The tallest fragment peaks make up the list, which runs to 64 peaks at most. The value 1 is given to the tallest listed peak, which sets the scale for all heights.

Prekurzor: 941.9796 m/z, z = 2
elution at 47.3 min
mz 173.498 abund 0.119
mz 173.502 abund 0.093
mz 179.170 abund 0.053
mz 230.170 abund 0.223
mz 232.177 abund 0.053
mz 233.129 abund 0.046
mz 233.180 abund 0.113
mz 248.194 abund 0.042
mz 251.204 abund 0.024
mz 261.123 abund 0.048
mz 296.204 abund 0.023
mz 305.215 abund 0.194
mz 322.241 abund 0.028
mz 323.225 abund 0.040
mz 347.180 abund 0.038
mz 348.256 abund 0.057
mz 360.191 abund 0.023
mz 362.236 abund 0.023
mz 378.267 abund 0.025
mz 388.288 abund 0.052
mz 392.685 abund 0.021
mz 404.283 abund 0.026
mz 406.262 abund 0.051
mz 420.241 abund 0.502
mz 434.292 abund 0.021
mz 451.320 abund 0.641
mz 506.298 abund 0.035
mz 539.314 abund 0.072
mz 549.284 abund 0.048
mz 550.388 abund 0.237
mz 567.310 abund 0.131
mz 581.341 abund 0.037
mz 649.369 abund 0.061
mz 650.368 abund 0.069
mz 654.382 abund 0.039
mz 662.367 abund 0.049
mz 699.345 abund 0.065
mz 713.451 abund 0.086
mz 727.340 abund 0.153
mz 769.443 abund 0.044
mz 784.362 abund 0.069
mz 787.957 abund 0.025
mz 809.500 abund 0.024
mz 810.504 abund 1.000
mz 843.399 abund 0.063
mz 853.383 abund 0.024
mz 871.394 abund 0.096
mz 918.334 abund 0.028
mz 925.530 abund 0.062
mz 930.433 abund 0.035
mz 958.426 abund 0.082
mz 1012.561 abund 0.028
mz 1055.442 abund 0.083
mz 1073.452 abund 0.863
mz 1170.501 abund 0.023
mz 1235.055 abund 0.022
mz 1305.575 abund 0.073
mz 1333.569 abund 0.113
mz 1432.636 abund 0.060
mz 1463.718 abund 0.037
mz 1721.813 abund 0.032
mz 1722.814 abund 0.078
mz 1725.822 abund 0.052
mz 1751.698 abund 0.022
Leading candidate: (tmtpro)-DFC(cam)GSSDPYVK(tmtpro)
Match probability: 99%
Other contenders: n/a
PTMs: a TMTpro tag on the N-terminus, carbamidomethylation on C3 and a TMTpro tag on K11
Calculated monoisotopic mass: 1881.9428 Da
Mass error: +1.0 ppm
Bonds covered: 10 of 10
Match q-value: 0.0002
Protein match: Synaptotagmin-6 (Syt6, Q62746)
Residues: 261-271
Organism: Rattus norvegicus
Neutral mass: 1881.945 Da
Residues the ladder does not order: none
Fragment assignments:
m/z 233.129: int PY-CO
m/z 261.123: int PY
m/z 305.215: whole tag
m/z 360.191: int PYV
m/z 420.241: b1
m/z 434.292: y1-NH3
m/z 451.320: y1
m/z 539.314: a2
m/z 550.388: y2
m/z 567.310: b2
m/z 699.345: a3
m/z 713.451: y3
m/z 727.340: b3
m/z 784.362: b4
m/z 810.504: y4
m/z 843.399: a5
m/z 853.383: b5-H2O
m/z 871.394: b5
m/z 925.530: y5
m/z 930.433: a6
m/z 958.426: b6
m/z 1012.561: y6
m/z 1055.442: b7-H2O
m/z 1073.452: b7
m/z 1170.501: b8
m/z 1305.575: a9
m/z 1333.569: b9
m/z 1432.636: b10
m/z 1463.718: y10

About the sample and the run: Sample from Rattus norvegicus. Conditions of this sample: material: whole brain. Digestion was done with trypsin. The instrument was Orbitrap Fusion, and the fragmentation method was HCD.